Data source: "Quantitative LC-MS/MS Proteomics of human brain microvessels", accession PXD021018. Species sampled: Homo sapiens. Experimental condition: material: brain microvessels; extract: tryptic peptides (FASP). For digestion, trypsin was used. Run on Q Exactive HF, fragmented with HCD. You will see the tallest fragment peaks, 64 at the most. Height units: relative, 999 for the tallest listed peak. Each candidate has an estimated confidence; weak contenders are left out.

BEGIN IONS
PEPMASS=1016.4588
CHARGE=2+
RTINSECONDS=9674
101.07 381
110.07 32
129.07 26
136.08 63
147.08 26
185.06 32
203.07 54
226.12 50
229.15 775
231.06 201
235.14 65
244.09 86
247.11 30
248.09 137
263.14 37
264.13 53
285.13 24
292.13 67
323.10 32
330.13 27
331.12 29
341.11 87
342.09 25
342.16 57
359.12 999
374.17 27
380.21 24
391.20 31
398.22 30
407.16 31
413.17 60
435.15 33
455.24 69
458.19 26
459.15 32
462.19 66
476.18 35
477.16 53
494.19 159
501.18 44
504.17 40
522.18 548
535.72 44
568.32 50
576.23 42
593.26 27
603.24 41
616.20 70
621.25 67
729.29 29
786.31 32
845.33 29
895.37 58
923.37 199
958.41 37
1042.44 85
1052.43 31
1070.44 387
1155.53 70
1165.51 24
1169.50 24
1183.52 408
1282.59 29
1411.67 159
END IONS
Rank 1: DDQYVPQC(+57.02)DDLGHFIPL
Estimated confidence: more likely than not
Assigned peaks: 101.07 immonium Q | 110.07 immonium H | 136.08 immonium Y | 203.07 a2 | 226.12 int PQ | 229.15 y2 | 231.06 b2 | 235.14 int YV-28 | 244.09 int DQ | 263.14 int YV | 264.13 int QY-28 | 285.13 int HF | 292.13 int QY | 331.12 a3 | 341.11 b3-18 | 342.09 b3-17 | 342.16 int GHF | 359.12 b3 | 391.20 int QYV | 398.22 int HFI | 407.16 int DQY | 455.24 int LGHF | 494.19 a4 | 501.18 int PQC(+57.02)D | 504.17 b4-18 | 522.18 b4 | 593.26 a5 | 603.24 b5-18 | 616.20 int PQC(+57.02)DD | 621.25 b5 | 729.29 int PQC(+57.02)DDL | 1411.67 y12